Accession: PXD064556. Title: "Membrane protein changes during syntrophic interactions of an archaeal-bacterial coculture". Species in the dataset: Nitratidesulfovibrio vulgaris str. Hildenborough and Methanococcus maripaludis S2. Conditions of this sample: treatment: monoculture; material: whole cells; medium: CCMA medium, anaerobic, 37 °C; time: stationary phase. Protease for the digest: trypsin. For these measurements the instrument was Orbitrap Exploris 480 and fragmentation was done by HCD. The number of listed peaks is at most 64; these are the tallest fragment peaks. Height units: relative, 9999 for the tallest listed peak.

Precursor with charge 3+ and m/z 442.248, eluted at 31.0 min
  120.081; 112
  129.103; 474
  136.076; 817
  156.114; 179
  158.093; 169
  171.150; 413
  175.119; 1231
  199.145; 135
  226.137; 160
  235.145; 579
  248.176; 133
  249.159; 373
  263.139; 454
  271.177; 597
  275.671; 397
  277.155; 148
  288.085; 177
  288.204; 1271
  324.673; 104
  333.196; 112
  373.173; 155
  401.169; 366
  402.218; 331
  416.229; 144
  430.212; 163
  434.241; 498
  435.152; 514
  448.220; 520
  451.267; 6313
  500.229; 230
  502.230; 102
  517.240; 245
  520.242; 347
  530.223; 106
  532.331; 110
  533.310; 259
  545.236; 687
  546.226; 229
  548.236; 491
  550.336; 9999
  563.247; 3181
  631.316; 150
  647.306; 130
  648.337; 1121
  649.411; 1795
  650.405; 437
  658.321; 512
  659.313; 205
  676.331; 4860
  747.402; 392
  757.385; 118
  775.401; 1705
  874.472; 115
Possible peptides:
#1 KFGDDLVVYIR: 99%
Modifications: none; Share of listed intensity explained: 91%; Bonds covered: 8 of 10; Protein match: Probable transcription termination protein NusA (nusA, Q6LXI5); Protein positions: 94-104; Residues the ladder does not order: K1-G3
Identified fragments: 120.081 -> imm F, 136.076 -> imm Y, 158.093 -> y1-NH3, 171.150 -> internal VV-CO, 175.119 -> y1, 199.145 -> internal VV, 226.137 -> y3 2+, 235.145 -> internal VY-CO, 248.176 -> a2, 249.159 -> internal YI-CO, 263.139 -> internal VY, 271.177 -> y2-NH3, 275.671 -> y4 2+, 277.155 -> internal YI, 288.085 -> internal GDD, 288.204 -> y2, 333.196 -> b3, 401.169 -> internal GDDL, 430.212 -> b4-H2O, 434.241 -> y3-NH3, 435.152 -> internal FGDD, 448.220 -> b4, 451.267 -> y3, 533.310 -> y4-NH3, 545.236 -> b5-H2O, 546.226 -> b5-NH3, 550.336 -> y4, 563.247 -> b5, 648.337 -> a6, 649.411 -> y5, 658.321 -> b6-H2O, 676.331 -> b6, 747.402 -> a7, 757.385 -> b7-H2O, 775.401 -> b7, 874.472 -> b8